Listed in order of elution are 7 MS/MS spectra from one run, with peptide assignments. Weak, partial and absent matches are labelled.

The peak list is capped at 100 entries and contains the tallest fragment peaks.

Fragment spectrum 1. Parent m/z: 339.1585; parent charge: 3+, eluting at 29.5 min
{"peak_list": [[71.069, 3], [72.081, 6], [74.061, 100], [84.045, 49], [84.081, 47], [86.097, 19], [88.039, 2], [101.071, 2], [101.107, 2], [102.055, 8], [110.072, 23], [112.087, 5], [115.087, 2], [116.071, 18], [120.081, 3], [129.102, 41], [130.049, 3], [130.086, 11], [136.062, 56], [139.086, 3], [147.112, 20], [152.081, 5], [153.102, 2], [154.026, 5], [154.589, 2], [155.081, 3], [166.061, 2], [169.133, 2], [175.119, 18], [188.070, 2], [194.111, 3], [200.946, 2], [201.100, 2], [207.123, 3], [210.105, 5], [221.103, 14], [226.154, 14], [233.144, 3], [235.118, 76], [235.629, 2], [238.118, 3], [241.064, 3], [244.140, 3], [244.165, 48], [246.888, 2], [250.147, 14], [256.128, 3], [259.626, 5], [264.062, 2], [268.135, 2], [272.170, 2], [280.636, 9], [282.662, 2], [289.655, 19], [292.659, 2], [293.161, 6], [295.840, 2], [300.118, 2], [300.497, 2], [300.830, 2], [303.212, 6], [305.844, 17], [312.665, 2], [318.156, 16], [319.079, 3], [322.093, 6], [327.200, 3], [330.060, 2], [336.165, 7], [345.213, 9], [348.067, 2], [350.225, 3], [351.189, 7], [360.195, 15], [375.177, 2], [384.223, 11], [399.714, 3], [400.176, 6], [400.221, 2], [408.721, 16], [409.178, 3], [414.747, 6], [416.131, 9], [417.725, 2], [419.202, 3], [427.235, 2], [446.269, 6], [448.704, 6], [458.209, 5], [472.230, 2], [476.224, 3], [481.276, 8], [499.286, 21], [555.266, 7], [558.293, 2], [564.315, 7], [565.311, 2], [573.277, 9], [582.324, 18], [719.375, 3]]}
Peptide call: TPHT[Phospho]PGTPK (confidence 99%)
Labelled peaks:
y1++: 74.061
immonium K-NH3: 84.081
immonium K: 101.107
immonium H: 110.072
y1-H2O: 129.102
y1-NH3: 130.086
y1: 147.112
b4-H3PO4++: 210.105
y2-H2O: 226.154
int(PGT-H2O): 238.118
y2: 244.165
y5++: 250.147
int(PGT): 256.128
b3-H2O: 318.156
y3-H2O: 327.200
b3: 336.165
y3: 345.213
y7-H3PO4++: 360.195
y4-H2O: 384.223
y7-H2O++: 400.176
y8-H3PO4++: 408.721
y7++: 409.178
int(PHT[Phospho]): 416.131
b4-H3PO4: 419.202
y8-H2O++: 448.704
y5-H2O: 481.276
y5: 499.286
b6-H3PO4: 573.277
y6-H3PO4: 582.324
y7-H3PO4: 719.375

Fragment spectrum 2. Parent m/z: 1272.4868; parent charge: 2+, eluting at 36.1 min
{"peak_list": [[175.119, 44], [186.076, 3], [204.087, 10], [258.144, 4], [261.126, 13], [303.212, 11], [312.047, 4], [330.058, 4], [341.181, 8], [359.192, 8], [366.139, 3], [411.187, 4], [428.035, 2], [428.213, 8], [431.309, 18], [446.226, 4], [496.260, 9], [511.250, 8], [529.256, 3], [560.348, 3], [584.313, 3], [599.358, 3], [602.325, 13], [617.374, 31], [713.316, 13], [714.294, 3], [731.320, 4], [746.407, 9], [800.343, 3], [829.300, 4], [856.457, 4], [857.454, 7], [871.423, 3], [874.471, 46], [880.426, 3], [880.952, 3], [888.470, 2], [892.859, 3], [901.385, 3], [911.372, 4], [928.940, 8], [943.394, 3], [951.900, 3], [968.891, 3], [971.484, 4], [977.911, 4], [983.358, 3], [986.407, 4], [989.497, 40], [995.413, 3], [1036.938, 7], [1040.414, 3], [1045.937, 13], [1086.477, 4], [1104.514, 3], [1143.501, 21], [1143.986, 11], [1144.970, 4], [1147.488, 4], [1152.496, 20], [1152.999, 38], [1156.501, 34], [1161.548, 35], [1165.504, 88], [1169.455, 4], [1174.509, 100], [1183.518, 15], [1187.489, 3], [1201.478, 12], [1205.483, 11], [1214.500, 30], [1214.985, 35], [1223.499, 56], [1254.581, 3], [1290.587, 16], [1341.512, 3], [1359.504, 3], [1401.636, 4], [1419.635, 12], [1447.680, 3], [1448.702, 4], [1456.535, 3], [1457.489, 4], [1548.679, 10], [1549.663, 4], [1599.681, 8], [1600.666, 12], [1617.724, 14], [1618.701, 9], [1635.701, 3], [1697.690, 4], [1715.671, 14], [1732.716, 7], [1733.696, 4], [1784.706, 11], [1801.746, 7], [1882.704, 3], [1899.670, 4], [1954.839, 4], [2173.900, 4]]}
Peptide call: TGVTSTS[Phospho]DS[Phospho]EEEGDDQEGEKKR (confidence 55%) / TGVTST[Phospho]SDS[Phospho]EEEGDDQEGEKKR (confidence 30%) / TGVTS[Phospho]TSDS[Phospho]EEEGDDQEGEKKR (confidence 15%)
Labelled peaks, assuming the first:
y1: 175.119
b3: 258.144
y2: 303.212
b4-H2O: 341.181
b4: 359.192
b5-H2O: 428.213
y3: 431.309
b5: 446.226
b6-H2O: 529.256
y4: 560.348
y5-H2O: 599.358
y5: 617.374
b8-H3PO4: 731.320
y6: 746.407
b8: 829.300
y7-H2O: 856.457
y7-NH3: 857.454
y7: 874.471
y8-H2O: 971.484
y8: 989.497
y9: 1104.514
y10: 1161.548
p-H3PO4++: 1223.499
y11: 1290.587
y12-H2O: 1401.636
y12: 1419.635
b14-H3PO4: 1457.489
y13: 1548.679
y14: 1715.671
y15-H3PO4: 1732.716

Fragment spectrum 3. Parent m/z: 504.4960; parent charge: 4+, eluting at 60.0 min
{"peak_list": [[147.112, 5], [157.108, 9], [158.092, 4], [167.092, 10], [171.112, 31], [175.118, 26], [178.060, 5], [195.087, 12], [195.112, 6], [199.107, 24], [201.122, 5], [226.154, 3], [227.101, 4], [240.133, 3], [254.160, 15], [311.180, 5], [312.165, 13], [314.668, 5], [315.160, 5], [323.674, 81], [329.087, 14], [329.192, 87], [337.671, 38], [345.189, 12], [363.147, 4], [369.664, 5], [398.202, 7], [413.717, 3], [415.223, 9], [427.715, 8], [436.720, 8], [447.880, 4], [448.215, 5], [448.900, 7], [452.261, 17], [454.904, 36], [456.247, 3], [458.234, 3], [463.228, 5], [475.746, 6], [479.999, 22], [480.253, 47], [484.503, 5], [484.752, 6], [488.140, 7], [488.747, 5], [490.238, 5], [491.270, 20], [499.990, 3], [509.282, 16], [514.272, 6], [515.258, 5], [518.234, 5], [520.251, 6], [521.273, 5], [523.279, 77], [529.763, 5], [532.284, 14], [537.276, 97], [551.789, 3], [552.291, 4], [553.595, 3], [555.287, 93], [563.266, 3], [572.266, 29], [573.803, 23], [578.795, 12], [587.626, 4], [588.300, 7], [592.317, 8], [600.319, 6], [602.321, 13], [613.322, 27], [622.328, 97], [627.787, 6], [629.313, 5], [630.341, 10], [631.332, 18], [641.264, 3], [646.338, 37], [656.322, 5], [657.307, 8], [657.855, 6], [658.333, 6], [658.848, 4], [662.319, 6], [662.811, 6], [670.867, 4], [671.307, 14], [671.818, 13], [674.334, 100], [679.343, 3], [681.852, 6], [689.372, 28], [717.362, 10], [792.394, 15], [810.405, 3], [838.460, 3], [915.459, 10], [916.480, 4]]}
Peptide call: RPPEGHPTPRPAS[Phospho]PEPGR (confidence 95%) / RPPEGHPT[Phospho]PRPASPEPGR (confidence 5%)
Labelled peaks, assuming the first:
y1-H2O: 157.108
y1-NH3: 158.092
int(GH-CO): 167.092
int(PT-CO): 171.112
y1: 175.118
int(GH): 195.087
int(PP): 195.112
int(PT): 199.107
int(PE): 227.101
b2: 254.160
y3-H2O: 311.180
y3-NH3: 312.165
y3: 329.192
b6++: 337.671
b8-H2O++: 427.715
b8++: 436.720
y12+++: 447.880
y12+++ iso1: 448.215
a4: 452.261
y4: 458.234
b4-NH3: 463.228
p-H3PO4++++: 479.999
b4: 480.253
p-H2O++++: 499.990
a5: 509.282
int(PPEGH): 518.234
b5-NH3: 520.251
y10-H3PO4++: 523.279
b5: 537.276
y5: 555.287
y10-H2O++: 563.266
y10++: 572.266
y11-H3PO4++: 573.803
y12-H3PO4++: 622.328
a6: 646.338
b6-H2O: 656.322
b6-NH3: 657.307
b6: 674.334
b13-H3PO4++: 681.852
y8-H3PO4: 792.394

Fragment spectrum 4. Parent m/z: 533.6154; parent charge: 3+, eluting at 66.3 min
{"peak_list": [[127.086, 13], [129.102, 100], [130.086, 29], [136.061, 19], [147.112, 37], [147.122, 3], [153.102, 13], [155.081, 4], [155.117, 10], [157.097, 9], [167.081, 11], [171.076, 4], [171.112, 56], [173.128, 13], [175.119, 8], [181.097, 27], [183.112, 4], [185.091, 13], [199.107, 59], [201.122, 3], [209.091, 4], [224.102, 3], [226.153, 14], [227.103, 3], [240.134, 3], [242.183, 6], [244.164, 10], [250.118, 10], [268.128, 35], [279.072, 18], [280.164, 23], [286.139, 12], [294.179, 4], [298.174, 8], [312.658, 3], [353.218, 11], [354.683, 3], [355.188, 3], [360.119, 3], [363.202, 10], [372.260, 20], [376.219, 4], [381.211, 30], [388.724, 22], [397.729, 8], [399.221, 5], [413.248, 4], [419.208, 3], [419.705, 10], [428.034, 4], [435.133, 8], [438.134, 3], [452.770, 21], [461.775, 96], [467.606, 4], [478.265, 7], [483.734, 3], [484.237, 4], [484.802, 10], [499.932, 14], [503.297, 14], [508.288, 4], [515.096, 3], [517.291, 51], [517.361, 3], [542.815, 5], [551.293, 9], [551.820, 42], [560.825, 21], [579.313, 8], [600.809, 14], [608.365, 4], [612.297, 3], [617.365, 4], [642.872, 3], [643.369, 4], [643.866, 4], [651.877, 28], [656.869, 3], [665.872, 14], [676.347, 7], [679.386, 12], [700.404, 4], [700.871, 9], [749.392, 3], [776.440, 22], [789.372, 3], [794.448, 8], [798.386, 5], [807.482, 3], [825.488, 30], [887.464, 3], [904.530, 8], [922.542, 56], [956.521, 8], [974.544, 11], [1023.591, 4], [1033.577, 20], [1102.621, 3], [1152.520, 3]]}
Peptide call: TPSLPT[Phospho]PPAREPKK (confidence 99%)
Labelled peaks:
y1-H2O: 129.102
y1-NH3: 130.086
y1: 147.112
int(PS-CO): 157.097
int(PS-H2O): 167.081
a2: 171.112
int(SL-CO): 173.128
b2-H2O: 181.097
int(SL-H2O): 183.112
int(PS): 185.091
b2: 199.107
int(SL): 201.122
int(EP-H2O): 209.091
int(PK): 226.153
int(EP): 227.103
b3-H2O: 268.128
int(PT[Phospho]): 279.072
int(PSL-H2O): 280.164
b3: 286.139
int(PSL): 298.174
y3: 372.260
b4-H2O: 381.211
b4: 399.221
y7++: 413.248
y8-H2O++: 452.770
y8++: 461.775
b5-H2O: 478.265
y13+++: 499.932
y9-H3PO4++: 503.297
int(PPARE): 551.293
y10-H3PO4++: 551.820
b6-H3PO4: 579.313
y10++: 600.809
y11-H3PO4++: 608.365
y12-H3PO4++: 651.877
int(PAREPK): 679.386
y13-H3PO4++: 700.404
y12++: 700.871
y13++: 749.392
y7-H2O: 807.482
y7: 825.488
y8-H2O: 904.530
y8: 922.542
y10-H3PO4: 1102.621

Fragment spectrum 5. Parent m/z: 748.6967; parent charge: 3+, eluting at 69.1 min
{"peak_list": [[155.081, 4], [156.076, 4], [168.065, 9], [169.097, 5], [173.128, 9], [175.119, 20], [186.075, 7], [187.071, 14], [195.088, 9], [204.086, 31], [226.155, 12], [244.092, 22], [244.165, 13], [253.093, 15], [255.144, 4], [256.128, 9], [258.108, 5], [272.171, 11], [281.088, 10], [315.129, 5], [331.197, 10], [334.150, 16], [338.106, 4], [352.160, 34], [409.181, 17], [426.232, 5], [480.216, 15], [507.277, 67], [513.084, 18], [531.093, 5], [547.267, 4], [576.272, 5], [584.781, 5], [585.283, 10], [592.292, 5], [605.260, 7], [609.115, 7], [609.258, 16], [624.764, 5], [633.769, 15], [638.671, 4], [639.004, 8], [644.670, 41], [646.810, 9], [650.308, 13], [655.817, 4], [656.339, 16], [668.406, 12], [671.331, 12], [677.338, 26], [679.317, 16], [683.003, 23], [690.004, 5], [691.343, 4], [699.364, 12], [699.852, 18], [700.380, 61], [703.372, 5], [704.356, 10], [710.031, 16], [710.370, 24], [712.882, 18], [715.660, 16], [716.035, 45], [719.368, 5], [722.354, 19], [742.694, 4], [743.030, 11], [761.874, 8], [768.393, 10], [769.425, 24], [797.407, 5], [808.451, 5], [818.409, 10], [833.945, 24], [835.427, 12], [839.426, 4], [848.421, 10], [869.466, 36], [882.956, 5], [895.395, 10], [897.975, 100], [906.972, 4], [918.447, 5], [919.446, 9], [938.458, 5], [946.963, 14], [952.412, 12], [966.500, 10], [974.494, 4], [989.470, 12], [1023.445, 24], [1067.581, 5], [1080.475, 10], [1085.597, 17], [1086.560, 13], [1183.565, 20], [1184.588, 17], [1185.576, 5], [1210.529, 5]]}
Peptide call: VDHGAEIITQS[Phospho]PGRSSVASPR (confidence 90%) / VDHGAEIIT[Phospho]QSPGRSSVASPR (confidence 5%)
Labelled peaks, assuming the first:
int(PG): 155.081
y1: 175.119
int(HG): 195.088
int(DH): 253.093
y2-NH3: 255.144
int(ASP): 256.128
int(GAE): 258.108
y2: 272.171
b3-H2O: 334.150
b3: 352.160
b4: 409.181
b5: 480.216
y10++: 507.277
b6: 609.258
y13-H3PO4++: 656.339
y7: 703.372
y14-H3PO4++: 712.882
p-H3PO4+++: 716.035
b7: 722.354
p-H2O+++: 742.694
p-NH3+++: 743.030
y14++: 761.874
y15-H3PO4++: 769.425
y15++: 818.409
y16-H3PO4++: 833.945
b8: 835.427
y17-H3PO4++: 869.466
y18-H3PO4++: 897.975
y17++: 918.447
y18-NH3++: 938.458
y18++: 946.963
y19-H3PO4++: 966.500

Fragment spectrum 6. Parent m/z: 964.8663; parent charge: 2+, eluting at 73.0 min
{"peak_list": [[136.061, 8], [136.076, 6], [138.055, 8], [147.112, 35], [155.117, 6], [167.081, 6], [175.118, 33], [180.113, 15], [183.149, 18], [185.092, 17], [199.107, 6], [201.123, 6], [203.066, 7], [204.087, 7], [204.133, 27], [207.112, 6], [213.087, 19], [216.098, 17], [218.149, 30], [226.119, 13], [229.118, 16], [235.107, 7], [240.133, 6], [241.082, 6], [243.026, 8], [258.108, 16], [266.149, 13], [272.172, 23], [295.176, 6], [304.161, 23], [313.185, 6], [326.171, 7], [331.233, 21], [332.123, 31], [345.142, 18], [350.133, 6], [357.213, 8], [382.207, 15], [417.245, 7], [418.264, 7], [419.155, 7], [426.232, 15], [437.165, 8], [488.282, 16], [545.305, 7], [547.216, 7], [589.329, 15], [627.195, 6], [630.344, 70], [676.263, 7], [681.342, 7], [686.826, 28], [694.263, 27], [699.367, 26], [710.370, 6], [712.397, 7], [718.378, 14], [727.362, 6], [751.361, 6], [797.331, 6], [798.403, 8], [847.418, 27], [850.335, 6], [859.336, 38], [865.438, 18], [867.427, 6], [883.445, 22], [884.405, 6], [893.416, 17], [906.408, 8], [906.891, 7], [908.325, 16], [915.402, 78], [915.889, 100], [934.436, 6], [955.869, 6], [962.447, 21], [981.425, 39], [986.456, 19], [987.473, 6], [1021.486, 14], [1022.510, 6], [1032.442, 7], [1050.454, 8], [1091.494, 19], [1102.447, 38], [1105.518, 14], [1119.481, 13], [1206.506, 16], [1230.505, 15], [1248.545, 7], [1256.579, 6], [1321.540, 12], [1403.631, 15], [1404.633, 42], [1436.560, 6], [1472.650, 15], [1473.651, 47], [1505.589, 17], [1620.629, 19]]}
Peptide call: DSFSQESS[Phospho]PSS[Phospho]PSDLAK (confidence 85%) / DSFSQES[Phospho]SPSS[Phospho]PSDLAK (confidence 10%)
Labelled peaks, assuming the first:
y1: 147.112
y2-NH3: 201.123
b2: 203.066
y2: 218.149
y3: 331.233
b3-H2O: 332.123
int(SQE): 345.142
b3: 350.133
b4-H2O: 419.155
b4: 437.165
b5-H2O: 547.216
y6: 630.344
b6: 694.263
y7-H3PO4: 699.367
y9-H3PO4: 883.445
y9: 981.425
y10-H3PO4: 1050.454

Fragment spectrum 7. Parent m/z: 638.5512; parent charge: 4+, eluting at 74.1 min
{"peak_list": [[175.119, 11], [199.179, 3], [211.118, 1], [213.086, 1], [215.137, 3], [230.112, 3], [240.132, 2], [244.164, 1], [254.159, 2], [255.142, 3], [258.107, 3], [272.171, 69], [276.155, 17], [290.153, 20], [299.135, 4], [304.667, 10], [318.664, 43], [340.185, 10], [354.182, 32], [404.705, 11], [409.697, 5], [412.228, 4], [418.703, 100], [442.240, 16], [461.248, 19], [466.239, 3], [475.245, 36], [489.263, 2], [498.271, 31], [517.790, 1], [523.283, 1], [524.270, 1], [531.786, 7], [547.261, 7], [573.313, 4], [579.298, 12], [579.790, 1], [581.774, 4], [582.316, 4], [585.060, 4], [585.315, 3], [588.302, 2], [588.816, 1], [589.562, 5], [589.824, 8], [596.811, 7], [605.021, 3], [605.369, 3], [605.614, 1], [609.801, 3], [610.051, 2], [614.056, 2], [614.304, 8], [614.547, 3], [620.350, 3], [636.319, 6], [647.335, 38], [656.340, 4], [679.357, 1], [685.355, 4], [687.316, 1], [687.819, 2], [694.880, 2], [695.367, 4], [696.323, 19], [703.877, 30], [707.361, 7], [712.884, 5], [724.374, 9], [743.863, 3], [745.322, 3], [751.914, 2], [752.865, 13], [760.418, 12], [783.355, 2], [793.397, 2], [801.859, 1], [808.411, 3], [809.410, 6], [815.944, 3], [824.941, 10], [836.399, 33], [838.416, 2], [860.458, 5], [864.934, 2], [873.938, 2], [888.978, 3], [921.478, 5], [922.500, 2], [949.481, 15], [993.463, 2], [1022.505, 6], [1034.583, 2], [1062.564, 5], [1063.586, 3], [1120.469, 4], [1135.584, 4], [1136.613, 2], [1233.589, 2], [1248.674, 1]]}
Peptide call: ARVDHGAEIITQS[Phospho]PGRSSVAS[Phospho]PR (confidence 95%)
Labelled peaks:
y1: 175.119
b2-NH3: 211.118
int(IT): 215.137
int(TQ): 230.112
y2-H2O: 254.159
y2-NH3: 255.142
int(GAE): 258.107
y2: 272.171
b5++: 290.153
b6++: 318.664
b7++: 354.182
b8-H2O++: 409.697
y4-H3PO4: 412.228
b8++: 418.703
b4: 442.240
b9-H2O++: 466.239
b9++: 475.245
y10-H3PO4++: 498.271
b10++: 531.786
y10++: 547.261
b5: 579.298
y11-H3PO4++: 581.774
b11++: 582.316
p-H3PO4++++: 614.056
b6: 636.319
a7: 679.357
y7-H3PO4: 685.355
y13-H3PO4++: 696.323
b7: 707.361
y14-H3PO4++: 752.865
y14++: 801.859
y15-H3PO4++: 809.410
b8: 836.399
b9: 949.481
b10: 1062.564

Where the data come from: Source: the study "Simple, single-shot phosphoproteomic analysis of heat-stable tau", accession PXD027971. Species listed for the study: Macaca mulatta and Rattus norvegicus. The sample: material: dorsolateral prefrontal cortex; time: 25.3 years of age; age group: aged; extract: heat-stable fraction, TiO2 phosphopeptide enrichment. Proteolysis was carried out with trypsin. Data acquired on Q Exactive.